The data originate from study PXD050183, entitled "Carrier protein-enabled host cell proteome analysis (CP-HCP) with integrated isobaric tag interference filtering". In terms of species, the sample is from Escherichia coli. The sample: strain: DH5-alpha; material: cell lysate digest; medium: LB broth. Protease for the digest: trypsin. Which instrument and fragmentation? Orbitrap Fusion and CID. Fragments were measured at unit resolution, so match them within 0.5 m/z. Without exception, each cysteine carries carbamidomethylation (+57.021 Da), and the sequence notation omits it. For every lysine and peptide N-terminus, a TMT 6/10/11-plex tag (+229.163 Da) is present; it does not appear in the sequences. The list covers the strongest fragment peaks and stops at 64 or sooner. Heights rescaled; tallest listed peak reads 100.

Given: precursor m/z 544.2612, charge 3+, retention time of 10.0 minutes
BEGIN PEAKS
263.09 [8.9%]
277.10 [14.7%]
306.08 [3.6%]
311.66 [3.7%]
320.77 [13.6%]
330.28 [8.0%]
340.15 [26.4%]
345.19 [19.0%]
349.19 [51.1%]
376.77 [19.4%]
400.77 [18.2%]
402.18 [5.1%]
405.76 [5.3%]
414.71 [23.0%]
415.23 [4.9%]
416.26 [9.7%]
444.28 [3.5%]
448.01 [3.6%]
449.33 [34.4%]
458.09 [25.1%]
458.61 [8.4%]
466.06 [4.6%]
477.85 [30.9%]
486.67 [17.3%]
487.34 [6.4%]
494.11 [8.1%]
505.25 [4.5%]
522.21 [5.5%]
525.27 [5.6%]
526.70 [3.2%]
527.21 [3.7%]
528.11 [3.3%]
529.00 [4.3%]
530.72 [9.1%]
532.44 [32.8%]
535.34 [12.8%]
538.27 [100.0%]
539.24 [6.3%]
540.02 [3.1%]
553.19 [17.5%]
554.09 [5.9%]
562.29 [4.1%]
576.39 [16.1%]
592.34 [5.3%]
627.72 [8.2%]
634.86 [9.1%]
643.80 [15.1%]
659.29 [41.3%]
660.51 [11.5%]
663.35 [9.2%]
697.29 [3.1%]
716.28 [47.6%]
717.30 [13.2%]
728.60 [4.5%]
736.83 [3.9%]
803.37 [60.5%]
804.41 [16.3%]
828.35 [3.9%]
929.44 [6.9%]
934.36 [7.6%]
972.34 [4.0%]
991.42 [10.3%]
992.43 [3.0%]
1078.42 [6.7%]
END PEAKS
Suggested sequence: DAHSGMSGPNAAMR
Estimated probability: 99%
PTMs: only the fixed ones; Elemental formula: C62[13C]4H108N21[15N]O22S2; Precursor mass error: +3.9 ppm; Matched intensity: 74%; Bonds covered: 12 of 13; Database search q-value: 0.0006; Protein: L-lactate dehydrogenase (lldD, Q8XDF7); Residues: 167-180
Peaks accounted for: y2 (306.08); y5 (562.29); y6 (659.29); y6 2+ (330.28); y7 (716.28); y8 (803.37); y8 2+ (402.18); y9 (934.36); y10 (991.42); y11 (1078.42); y13 2+ (643.80); b1 (345.19); b2 (416.26); b3 (553.19); b3 2+ (277.10); b4 2+ (320.77); b5 (697.29); b5 2+ (349.19); b6 (828.35); b6 2+ (414.71); b7 2+ (458.09); b8 (972.34); b8 2+ (486.67); b10 2+ (592.34); b11 2+ (627.72); b12 2+ (663.35); y11-H2O 2+ (530.72); y13-H2O 2+ (634.86); b7-H2O 2+ (449.33); b8-H2O 2+ (477.85); a3 (525.27); b9 2+ or b3-H2O (535.34); p-H2O 3+ (538.27); b3 isotope (554.09); y7 isotope (717.30); y8 isotope (804.41); y10 isotope (992.43)